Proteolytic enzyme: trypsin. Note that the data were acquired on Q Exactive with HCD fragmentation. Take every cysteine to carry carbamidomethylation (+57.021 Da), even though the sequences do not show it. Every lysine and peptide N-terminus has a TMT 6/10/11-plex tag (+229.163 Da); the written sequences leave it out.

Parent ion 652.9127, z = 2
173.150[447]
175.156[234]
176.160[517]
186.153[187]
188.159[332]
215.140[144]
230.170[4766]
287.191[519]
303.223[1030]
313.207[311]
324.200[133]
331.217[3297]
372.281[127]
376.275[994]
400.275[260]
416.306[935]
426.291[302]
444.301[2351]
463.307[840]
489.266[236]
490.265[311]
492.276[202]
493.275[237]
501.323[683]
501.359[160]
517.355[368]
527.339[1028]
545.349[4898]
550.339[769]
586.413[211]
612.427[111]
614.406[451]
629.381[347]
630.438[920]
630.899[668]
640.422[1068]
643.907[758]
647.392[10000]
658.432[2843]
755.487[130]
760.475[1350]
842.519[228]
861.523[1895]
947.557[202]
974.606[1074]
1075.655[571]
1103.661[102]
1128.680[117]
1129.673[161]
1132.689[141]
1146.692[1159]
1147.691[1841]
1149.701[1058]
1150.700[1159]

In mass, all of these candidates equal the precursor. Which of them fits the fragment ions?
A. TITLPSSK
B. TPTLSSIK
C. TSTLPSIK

Pick A, TITLPSSK. For the b and y ions, the match counts are 14 for A, 3 for B and 3 for C.

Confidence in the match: secure, 99%
Peak identities:
internal-IT	215.140
cleaved tag	230.170
a1	303.223
y4^2+	324.200
b1	331.217
y1	376.275
a2	416.306
b2-H2O	426.291
b2	444.301
y2	463.307
a3	517.355
b3-H2O	527.339
b3	545.349
y3	550.339
y4-H2O	629.381
a4	630.438
b4-H2O	640.422
parent-H2O^2+	643.907
y4	647.392
b4	658.432
b5	755.487
y5	760.475
b6	842.519
y6	861.523
y7	974.606